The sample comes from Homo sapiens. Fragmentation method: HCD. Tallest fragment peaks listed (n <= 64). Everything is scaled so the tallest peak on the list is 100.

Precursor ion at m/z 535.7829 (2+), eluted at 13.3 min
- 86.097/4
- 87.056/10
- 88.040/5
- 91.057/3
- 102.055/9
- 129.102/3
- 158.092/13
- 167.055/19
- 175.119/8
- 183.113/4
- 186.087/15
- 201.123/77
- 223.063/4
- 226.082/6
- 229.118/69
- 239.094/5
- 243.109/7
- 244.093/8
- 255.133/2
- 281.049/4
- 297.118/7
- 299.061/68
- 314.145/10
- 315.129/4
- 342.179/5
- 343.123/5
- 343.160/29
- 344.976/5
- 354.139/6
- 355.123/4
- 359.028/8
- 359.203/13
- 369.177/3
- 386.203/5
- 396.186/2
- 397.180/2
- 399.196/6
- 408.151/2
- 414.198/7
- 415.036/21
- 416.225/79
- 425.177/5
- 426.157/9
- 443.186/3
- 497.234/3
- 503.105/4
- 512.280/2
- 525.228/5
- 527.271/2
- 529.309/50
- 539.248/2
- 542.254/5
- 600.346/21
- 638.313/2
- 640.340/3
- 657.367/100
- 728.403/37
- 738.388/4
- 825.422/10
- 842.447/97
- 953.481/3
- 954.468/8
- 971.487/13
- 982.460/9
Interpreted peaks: 175.119 y1 | 359.203 y3 | 416.225 y4 | 529.309 y5 | 600.346 y6 | 657.367 y7 | 728.403 y8 | 842.447 y9 | 971.487 y10 | 229.118 b2 | 343.160 b3 | 414.198 b4 | 542.254 b6 | 158.092 y1-NH3 | 342.179 y3-NH3 | 399.196 y4-NH3 | 512.280 y5-NH3 | 640.340 y7-NH3 | 825.422 y9-NH3 | 953.481 y10-H2O | 954.468 y10-NH3 | 396.186 b4-H2O | 525.228 b6-NH3 | 638.313 b7-NH3 | 201.123 a2 | 386.203 a4 | 527.271 parent-NH3(2+) | 186.087 int(NA) | 226.082 int(EN-H2O) | 243.109 int(NAG) | 244.093 int(EN) | 297.118 int(ENA-H2O) | 314.145 int(NAGA) | 315.129 int(ENA) | 86.097 imm(L/I) | 87.056 imm(N) | 102.055 imm(E)
Peptide call: VENAGAIGPSR (99%)
Modified residues: none | Molecular formula: C44H75N15O16 | Calculated mass: 1069.5516 Da | Precursor error: -0.3 ppm | Explained intensity: 78% | Cleavages seen: 9 of 10 | Source protein: Septin-9 (SEPTIN9, Q9UHD8) | Position in protein: 119-129 | Measured neutral mass: 1069.551 Da